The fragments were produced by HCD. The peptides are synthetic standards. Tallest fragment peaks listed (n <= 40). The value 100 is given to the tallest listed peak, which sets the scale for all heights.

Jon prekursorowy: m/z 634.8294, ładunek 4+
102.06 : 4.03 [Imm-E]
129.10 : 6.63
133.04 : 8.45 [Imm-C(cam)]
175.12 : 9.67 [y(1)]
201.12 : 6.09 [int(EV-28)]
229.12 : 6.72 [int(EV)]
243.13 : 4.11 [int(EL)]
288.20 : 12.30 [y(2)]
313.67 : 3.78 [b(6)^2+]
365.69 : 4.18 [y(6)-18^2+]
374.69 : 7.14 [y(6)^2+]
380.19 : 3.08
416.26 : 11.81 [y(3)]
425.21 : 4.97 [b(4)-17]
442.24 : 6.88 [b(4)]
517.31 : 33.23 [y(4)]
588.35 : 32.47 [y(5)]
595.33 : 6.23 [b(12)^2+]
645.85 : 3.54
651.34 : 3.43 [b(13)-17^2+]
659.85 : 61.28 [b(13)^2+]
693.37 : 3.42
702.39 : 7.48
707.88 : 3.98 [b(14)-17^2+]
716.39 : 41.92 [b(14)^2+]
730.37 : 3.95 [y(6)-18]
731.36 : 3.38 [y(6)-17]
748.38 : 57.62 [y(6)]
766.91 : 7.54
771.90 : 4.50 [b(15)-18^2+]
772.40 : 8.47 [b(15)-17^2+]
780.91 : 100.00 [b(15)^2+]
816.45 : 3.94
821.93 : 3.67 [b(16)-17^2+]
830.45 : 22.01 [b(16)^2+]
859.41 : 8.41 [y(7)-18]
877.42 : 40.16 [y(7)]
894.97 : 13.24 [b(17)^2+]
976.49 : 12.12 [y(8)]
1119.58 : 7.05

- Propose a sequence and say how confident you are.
  KNAQPSPARAPAELEVEC(cam)ATQLR (firm, 99%)

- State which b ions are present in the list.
  b4, b6, b12, b13, b14, b15, b16 and b17.

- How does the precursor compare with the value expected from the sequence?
  The calculated m/z comes out at 634.8289, for an error of +0.8 ppm.